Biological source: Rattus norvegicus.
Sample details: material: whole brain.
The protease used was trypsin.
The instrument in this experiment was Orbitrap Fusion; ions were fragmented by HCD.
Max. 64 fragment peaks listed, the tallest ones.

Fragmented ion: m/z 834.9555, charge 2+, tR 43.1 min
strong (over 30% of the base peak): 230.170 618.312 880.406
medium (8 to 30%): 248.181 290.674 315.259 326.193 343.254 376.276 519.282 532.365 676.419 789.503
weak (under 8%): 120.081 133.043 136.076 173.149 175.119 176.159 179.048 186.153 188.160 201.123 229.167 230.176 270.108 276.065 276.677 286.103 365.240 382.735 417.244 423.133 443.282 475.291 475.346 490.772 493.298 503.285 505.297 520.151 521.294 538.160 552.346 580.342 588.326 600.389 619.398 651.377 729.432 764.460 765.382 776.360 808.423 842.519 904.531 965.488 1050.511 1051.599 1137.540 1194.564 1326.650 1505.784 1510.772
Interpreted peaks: 376.276 y1, 475.346 y2, 532.365 y3, 619.398 y4, 676.419 y5, 789.503 y6, 904.531 y7, 1051.599 y8, 1326.650 y10, 343.254 b1, 503.285 b2, 618.312 b3, 765.382 b4, 880.406 b5, 1050.511 b7, 1137.540 b8, 1194.564 b9, 315.259 a1, 475.291 a2, 276.065 C(+57.02)D internal, 423.133 C(+57.02)DF internal, 538.160 C(+57.02)DFD internal, 120.081 immonium F, 133.043 immonium C(cam), 230.170 whole tag
Candidates, best first:
* (+229.16)-IC(+57.02)DFDLGSGVK(+229.16) | almost certain
PTMs: a TMT 6/10/11-plex tag on the N-terminus, carbamidomethylation on C2 and a TMT 6/10/11-plex tag on K11; Error: +0.4 ppm; Share of listed intensity explained: 66%; Measured neutral mass: 1667.896 Da; Order not fixed by the main ion series: none